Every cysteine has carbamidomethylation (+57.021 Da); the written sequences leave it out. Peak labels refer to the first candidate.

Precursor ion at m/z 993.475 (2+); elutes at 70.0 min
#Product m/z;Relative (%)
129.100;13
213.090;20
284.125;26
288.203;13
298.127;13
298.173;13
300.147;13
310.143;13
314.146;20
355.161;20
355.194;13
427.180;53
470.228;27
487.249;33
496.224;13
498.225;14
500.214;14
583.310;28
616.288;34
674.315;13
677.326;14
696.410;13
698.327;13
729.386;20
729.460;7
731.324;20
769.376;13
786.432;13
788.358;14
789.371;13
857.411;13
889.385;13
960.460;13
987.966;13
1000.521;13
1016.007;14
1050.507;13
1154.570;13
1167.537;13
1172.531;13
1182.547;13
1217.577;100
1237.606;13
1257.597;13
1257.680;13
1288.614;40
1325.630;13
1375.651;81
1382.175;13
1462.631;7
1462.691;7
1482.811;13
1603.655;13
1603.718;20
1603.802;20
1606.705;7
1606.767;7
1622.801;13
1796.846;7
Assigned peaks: [(487.249, "y5"), (616.288, "y6 +E"), (729.386, "y7 +I"), (1217.577, "y11"), (1288.614, "y12 +A"), (1375.651, "y13 +S"), (1603.718, "y15 +DI"), (284.125, "b3 +APD"), (498.225, "b5 +VD"), (698.327, "b7 +IS"), (769.376, "b8 +A"), (470.228, "y5-17"), (731.324, "int. PEFDIE")]
Candidates, best first:
* APDVDISAPEFDIEGPEGK (0.99)
Modified residues: none
Formula: C87H132N20O33
Calculated mass: 1984.9266 Da
Matched intensity: 40%

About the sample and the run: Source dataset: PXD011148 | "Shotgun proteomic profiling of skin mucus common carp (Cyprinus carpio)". Sample origin: Cyprinus carpio. Sample details: material: skin mucus; treatment: Ichthyophthirius multifiliis exposure by cohabitation; time: 9 days post-exposure; group: exposed 9 days. Cleaved with trypsin. MS instrument: TripleTOF 5600.